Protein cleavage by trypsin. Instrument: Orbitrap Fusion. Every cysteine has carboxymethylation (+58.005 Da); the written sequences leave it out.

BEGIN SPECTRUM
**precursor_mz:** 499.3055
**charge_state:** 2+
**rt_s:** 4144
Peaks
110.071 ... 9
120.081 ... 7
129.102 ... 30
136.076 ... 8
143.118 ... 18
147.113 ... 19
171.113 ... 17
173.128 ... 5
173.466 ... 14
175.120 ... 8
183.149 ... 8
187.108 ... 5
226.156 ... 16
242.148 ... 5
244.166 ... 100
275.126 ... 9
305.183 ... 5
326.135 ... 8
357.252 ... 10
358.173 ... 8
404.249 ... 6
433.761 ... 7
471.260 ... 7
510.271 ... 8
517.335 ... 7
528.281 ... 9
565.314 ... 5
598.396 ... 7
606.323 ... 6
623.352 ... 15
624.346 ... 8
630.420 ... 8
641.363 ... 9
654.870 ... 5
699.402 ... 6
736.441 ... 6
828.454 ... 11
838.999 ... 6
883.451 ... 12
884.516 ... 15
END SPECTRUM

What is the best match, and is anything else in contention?
LGTQQLIPK
Certainty: confident, 99%

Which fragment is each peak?
mz,ion
244.166,y2
129.102,y1-H2O
147.113,y1
143.118,a2
171.113,b2
226.156,y2-H2O
884.516,y8
623.352,b6-H2O
357.252,y3
641.363,b6
528.281,b5
510.271,b5-H2O
358.173,internal TQQ
624.346,b6-NH3
433.761,y8-H2O^2
471.260,internal TQQL
598.396,y5
736.441,b7-H2O
242.148,internal QL

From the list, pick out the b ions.
b2, b5 and b6.

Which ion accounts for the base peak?
At m/z 244.166: y2, corresponding to the last 2 residues (PK), charge 1+.